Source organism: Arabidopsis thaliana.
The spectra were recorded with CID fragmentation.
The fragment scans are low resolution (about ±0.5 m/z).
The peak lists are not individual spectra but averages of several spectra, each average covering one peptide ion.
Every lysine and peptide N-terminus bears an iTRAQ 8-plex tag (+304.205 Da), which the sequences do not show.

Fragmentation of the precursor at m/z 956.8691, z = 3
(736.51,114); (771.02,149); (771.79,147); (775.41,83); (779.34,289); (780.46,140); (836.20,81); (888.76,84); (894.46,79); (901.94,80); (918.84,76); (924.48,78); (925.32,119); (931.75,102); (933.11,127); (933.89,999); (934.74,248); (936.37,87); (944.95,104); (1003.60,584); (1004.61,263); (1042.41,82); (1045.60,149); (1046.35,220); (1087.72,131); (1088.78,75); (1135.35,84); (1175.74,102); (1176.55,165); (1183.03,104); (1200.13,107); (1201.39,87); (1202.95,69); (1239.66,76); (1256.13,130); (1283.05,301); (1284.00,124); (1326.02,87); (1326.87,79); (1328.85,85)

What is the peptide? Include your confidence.
SLGNVIDPLDTIKDFGTDALR
How sure: 99%
Close rivals: none

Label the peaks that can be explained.
y7 at 779.34, y8 at 894.46, y11++ at 771.02, y14++ at 933.89, y19++ at 1183.03, y20++ at 1239.66, b5 at 775.41, b7 at 1003.60, b10 at 1328.85, b14++ at 1045.60, b18++ at 1256.13, y14-H2O++ at 924.48, y7 M+1 at 780.46, b7 M+1 at 1004.61

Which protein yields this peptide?
Valine--tRNA ligase, chloroplastic/mitochondrial 2 (EMB2247, F4KE63), residues 602 to 622.

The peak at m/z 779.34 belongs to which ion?
m/z: 779.34 | Ion: y7 | Description: the last 7 residues (FGTDALR), charge 1+

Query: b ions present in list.
b5, b7, b10, b14 and b18.

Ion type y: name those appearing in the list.
y7, y8, y11, y14, y19 and y20.